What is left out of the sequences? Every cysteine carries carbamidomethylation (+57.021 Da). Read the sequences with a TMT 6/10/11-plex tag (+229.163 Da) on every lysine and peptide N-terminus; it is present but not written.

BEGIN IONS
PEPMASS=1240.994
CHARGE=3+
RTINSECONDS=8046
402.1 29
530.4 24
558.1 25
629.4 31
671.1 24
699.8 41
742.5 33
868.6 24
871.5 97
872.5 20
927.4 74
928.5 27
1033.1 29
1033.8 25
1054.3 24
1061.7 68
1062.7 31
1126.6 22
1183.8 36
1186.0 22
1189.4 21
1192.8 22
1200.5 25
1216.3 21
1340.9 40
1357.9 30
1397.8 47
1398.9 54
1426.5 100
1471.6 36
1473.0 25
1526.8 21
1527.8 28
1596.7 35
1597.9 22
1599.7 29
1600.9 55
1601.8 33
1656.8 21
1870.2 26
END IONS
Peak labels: 530.4 -> y3 +GPK; 558.1 -> y7^2; 1340.9 -> y9 +PE; 671.1 -> y9^2; 1397.8 -> y10 +G; 1526.8 -> y11 +E; 927.4 -> y14^2 +LNV; 1033.1 -> y16^2 +PD; 1061.7 -> y17^2 +G; 1126.6 -> y18^2 +E; 402.1 -> b2 +GD; 629.4 -> b4 +IN; 742.5 -> b5 +I; 871.5 -> b6 +E; 1357.9 -> b11; 1599.7 -> b13 +IE; 1656.8 -> b14 +G; 1596.7 -> b27^2; 868.6 -> b15-H2O^2; 872.5 -> b6 iso1
Putative peptide: GDINIEGPSMNIEGPDLNVEGPEGGLKGPK - 0.99
Chemical formula: C153[13C]12H269N38[15N]3O53S
Theoretical neutral mass: 3719.9649 Da
Bonds covered: 14 of 29
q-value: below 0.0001
Source protein: Neuroblast differentiation-associated protein AHNAK (AHNAK, Q09666)
Protein positions: 3501-3530
Residues the ladder does not order: G1-D2, I3-N4, G7-N11, P15-D16, L17-V19, P22-E23, G24-K27, G28-K30

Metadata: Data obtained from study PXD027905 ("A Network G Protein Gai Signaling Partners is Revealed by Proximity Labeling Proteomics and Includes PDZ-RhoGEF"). Sample from Homo sapiens. Enzymatic digestion was performed using trypsin. The mass spectrometer used was Orbitrap Fusion, with CID as the fragmentation method. Fragment m/z values are accurate only to about 0.5.